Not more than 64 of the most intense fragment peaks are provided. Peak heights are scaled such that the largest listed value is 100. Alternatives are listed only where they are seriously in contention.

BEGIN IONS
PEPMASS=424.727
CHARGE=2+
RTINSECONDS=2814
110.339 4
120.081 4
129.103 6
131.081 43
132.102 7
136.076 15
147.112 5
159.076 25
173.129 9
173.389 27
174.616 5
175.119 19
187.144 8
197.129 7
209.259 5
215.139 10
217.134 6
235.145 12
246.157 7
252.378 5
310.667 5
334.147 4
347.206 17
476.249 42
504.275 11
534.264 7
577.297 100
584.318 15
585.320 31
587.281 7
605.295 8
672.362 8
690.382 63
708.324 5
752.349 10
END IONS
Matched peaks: 577.297 -> y5 | 690.382 -> y6 | 131.081 -> a2 | 476.249 -> y4 | 159.076 -> b2 | 175.119 -> y1 | 347.206 -> y3 | 215.139 -> int. LT | 672.362 -> y6-H2O | 187.144 -> int. LT-CO | 246.157 -> y2 | 197.129 -> int. LT-H2O
Proposed sequence: SALTETAR
Conf.: firm, 99%
Molecular formula: C34H61N11O14
Matched intensity: 62%
Cleavages seen: 6 of 7
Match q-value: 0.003
Protein: T4-like virus tail tube protein gp19 (FEAC_09130, A0A0D8FVS7)
Precursor neutral mass: 847.439 Da

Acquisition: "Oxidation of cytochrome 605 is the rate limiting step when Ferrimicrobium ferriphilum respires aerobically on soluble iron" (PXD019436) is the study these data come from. Organism: Ferrimicrobium acidiphilum DSM 19497. Sample details: run type: fraction series; strain: DSM 19497; material: cells; fraction: basic reverse phase fraction 01. Proteins were proteolysed with trypsin. Instrument: Orbitrap Fusion, HCD.